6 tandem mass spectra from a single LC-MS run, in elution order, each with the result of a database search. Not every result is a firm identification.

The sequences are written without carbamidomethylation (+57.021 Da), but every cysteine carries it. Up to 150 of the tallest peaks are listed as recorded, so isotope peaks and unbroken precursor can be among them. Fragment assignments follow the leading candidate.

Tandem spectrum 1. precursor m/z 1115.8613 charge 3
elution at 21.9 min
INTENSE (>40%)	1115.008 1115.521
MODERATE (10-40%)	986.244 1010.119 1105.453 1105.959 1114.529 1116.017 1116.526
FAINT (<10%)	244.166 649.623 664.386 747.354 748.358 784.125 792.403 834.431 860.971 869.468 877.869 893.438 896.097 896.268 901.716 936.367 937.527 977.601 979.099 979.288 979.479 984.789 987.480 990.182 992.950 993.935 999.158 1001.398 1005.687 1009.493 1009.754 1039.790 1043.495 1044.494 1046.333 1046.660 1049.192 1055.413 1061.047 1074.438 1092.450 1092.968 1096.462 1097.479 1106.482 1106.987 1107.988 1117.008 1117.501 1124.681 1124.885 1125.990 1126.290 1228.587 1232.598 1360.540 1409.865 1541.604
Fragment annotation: none
Best hit: unknown

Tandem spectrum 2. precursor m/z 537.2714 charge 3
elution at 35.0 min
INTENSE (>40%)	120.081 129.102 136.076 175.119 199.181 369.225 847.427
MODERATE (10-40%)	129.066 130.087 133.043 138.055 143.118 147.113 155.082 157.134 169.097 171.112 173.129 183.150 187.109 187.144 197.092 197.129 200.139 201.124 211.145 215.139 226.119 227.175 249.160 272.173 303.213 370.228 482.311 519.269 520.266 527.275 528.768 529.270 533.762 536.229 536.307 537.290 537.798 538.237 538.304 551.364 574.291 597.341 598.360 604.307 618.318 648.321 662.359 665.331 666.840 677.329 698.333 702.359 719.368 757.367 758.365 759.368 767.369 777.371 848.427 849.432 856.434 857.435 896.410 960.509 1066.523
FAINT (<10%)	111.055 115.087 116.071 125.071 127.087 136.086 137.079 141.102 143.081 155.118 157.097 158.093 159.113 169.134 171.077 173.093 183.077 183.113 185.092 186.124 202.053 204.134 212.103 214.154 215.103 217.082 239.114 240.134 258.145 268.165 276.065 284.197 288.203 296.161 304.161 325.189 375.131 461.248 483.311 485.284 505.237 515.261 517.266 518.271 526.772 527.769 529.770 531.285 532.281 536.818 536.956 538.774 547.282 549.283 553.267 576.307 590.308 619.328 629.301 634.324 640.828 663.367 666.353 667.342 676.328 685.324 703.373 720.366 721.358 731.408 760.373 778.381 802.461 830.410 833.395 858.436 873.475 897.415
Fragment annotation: none
Best hit: unidentified
Part of the spectrum fits: ILGATIENSR (2+), giving 175.119 [y1], 227.175 [b2], 284.197 [b3], 505.237 [y4], 618.318 [y5], 719.368 [y6], 847.427 [y8], 960.509 [y9]

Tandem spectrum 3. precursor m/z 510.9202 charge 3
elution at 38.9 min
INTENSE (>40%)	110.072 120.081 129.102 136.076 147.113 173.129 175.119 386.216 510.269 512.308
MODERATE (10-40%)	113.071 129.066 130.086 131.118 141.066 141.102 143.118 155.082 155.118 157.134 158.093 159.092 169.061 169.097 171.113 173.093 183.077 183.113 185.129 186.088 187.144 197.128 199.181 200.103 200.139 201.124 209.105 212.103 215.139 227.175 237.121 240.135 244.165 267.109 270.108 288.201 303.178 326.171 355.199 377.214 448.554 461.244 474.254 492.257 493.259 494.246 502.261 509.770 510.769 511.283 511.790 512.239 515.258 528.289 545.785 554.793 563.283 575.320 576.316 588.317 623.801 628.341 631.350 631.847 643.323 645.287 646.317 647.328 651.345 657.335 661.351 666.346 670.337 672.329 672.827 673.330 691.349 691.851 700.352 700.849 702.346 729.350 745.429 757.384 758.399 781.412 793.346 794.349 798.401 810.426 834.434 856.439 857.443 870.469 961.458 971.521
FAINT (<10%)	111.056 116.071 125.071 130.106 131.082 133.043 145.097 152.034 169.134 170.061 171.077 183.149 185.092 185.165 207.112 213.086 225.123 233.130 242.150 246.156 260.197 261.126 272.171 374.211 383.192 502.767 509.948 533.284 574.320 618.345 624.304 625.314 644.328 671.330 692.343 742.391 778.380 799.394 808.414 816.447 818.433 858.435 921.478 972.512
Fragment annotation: 175.119 [y1], 386.216 [y3], 515.258 [y4], 628.341 [y5], 757.384 [y6], 870.469 [y7], 971.521 [y8], 554.793 [y9++], 700.352 [y12++], 158.093 [y1-NH3], 545.785 [y9-H2O++], 691.349 [y12-H2O++], 110.072 [Imm-H], 136.076 [Imm-Y], 691.851 [y12-H2O++ isotope], 700.849 [y12++ isotope]
Best hit: MGAYHTIELEPNR, 98%
Error: +5.9 ppm | Bonds covered: 9 of 12

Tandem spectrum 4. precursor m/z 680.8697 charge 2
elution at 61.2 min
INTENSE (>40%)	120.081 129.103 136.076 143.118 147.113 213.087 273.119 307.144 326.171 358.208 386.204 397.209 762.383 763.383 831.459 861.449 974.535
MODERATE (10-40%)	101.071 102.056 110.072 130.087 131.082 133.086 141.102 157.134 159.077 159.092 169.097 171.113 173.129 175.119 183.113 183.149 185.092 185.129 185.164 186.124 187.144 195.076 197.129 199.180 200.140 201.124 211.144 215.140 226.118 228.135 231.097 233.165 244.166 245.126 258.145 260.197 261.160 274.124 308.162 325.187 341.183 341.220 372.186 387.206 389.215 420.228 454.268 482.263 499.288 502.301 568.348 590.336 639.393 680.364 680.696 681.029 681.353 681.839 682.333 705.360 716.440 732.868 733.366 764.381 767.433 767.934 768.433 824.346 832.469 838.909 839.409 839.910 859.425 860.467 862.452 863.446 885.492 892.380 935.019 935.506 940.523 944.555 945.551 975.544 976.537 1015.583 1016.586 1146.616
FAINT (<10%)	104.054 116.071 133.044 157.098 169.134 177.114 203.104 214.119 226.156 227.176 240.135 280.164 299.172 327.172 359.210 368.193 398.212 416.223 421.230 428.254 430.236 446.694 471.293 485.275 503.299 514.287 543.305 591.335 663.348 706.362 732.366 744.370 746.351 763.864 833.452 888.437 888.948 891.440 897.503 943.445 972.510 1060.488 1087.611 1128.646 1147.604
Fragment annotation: none
Best hit: not identified

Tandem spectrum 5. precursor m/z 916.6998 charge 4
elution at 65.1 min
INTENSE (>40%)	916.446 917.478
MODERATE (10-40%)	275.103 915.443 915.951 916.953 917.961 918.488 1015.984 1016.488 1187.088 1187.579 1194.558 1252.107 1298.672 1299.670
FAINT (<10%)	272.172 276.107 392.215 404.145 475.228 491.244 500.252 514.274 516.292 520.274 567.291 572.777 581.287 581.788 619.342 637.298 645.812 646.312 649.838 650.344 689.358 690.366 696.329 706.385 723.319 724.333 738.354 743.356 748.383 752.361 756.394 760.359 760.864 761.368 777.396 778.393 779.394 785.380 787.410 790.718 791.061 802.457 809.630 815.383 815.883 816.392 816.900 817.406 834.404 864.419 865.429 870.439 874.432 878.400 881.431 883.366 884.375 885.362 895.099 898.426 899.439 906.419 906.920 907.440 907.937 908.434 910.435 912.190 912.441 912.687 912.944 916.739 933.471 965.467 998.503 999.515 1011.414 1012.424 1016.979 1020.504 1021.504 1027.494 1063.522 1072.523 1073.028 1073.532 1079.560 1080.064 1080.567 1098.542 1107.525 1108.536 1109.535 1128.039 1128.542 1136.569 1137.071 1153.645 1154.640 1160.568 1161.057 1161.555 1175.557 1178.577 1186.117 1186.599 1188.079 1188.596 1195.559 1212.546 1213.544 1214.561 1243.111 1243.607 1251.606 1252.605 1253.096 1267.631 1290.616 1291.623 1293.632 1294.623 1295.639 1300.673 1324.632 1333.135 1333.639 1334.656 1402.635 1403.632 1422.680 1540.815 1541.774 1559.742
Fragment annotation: none
Best hit: unknown

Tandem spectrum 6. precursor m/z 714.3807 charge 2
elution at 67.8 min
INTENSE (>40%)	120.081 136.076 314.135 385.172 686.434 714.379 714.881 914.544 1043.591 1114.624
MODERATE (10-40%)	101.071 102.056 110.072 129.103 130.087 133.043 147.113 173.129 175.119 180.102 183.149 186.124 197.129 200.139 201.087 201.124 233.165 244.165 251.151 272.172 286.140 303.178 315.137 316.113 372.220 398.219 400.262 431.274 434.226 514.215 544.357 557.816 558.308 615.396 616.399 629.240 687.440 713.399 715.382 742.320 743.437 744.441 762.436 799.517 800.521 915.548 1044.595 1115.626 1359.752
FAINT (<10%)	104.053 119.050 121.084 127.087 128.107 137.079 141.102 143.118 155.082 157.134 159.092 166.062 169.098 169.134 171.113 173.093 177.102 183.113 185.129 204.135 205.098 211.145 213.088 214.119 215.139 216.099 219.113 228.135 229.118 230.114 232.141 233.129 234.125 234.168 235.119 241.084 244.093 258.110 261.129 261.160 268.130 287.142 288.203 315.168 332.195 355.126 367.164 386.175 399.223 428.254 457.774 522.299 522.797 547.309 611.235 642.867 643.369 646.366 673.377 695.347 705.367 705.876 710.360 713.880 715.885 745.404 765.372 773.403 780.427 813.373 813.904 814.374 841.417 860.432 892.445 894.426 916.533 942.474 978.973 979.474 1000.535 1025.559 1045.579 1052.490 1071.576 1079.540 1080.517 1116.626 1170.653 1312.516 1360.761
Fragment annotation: none
Best hit: no peptide assigned

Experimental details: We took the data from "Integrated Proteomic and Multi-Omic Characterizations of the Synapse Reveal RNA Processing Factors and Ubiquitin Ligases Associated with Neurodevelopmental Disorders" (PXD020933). The study covers Homo sapiens and Mus musculus. Sample conditions: strain: hiPSC-derived induced neurons; material: induced neurons; time: 3 weeks; extract: postsynaptic density fraction. The peptides come from proteins digested with trypsin. Measured on Q Exactive (HCD).